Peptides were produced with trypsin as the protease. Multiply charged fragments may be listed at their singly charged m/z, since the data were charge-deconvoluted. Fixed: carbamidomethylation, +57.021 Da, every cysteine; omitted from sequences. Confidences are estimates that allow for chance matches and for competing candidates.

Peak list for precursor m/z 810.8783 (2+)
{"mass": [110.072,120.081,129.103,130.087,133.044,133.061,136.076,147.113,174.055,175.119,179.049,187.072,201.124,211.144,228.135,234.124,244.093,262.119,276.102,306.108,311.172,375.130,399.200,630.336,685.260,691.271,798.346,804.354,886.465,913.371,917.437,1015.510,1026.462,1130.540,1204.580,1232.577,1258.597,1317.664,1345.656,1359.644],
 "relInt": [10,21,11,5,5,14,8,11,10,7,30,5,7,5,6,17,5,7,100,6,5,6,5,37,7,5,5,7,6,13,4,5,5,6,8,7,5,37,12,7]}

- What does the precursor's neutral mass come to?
  Mass (neutral) 1619.742 Da, computed as (m/z − 1.00728) × 2.

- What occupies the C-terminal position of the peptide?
  That is cysteine (C).

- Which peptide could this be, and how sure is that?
    NFTQDEMRPIIPC - 0.99

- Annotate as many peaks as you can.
  179.049 (y1 +C) | 276.102 (y2 +P) | 886.465 (y7) | 1015.510 (y8 +E) | 1130.540 (y9 +D) | 1258.597 (y10 +Q) | 1359.644 (y11 +T) | 262.119 (b2 +NF) | 1232.577 (b10) | 1345.656 (b11 +I) | 234.124 (a2) | 1204.580 (a10) | 1317.664 (a11) | 211.144 (internal PI) | 244.093 (internal QD) | 120.081 (imm F) | 133.044 (imm C(cam))

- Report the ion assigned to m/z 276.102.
  For m/z 276.102, the assignment is y2: the last 2 residues (PC), charge 1+.

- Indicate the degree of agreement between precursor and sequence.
  The calculated value is m/z 810.8791, and the resulting error is -1.0 ppm.